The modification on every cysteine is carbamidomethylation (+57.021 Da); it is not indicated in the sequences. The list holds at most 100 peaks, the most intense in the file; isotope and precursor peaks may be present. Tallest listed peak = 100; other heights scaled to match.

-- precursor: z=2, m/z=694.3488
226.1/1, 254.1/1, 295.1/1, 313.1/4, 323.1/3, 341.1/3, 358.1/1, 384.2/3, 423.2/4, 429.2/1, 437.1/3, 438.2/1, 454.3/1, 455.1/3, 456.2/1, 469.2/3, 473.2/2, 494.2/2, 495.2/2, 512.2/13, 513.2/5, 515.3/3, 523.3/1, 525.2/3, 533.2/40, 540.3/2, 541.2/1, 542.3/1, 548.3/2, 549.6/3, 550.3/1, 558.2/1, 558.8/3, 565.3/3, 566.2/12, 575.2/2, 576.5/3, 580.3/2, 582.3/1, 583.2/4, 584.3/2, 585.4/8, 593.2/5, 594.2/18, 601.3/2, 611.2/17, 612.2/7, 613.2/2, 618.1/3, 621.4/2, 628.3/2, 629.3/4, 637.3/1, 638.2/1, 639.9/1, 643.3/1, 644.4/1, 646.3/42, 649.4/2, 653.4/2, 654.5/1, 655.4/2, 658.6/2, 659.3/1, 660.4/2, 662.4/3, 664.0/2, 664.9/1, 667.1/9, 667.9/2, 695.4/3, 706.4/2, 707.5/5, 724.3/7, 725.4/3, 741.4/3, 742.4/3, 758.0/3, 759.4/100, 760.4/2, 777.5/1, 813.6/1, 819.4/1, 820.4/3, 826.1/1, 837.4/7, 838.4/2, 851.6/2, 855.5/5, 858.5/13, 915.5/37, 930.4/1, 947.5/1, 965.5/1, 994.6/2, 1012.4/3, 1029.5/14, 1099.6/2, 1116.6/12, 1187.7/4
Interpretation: EAASNGVLIQM[Oxidation]E[Dehydrated]K
Probability: 55%
Other contenders: none of these [45%]
Precursor neutral mass: 1386.683 Da
Peak assignments: 759.4 y6, 646.3 y5, 533.2 y4, 915.5 y8, 594.2 y11(2+), 611.2 b7-H2O, 1029.5 y9, 512.2 b6-H2O, 858.5 y7, 1116.6 y10, 837.4 b9-H2O, 724.3 b8-H2O, 855.5 b9, 1187.7 y11, 341.1 b4-H2O, 741.4 y6-H2O, 558.8 y10(2+), 455.1 b5-H2O, 473.2 b5, 760.4 y6 13C

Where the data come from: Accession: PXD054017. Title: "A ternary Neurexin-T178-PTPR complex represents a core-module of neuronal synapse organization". Species in the dataset: Mus musculus and Rattus norvegicus. The peptides come from proteins digested with trypsin. Fragments were measured at unit resolution, so match them within 0.5 m/z.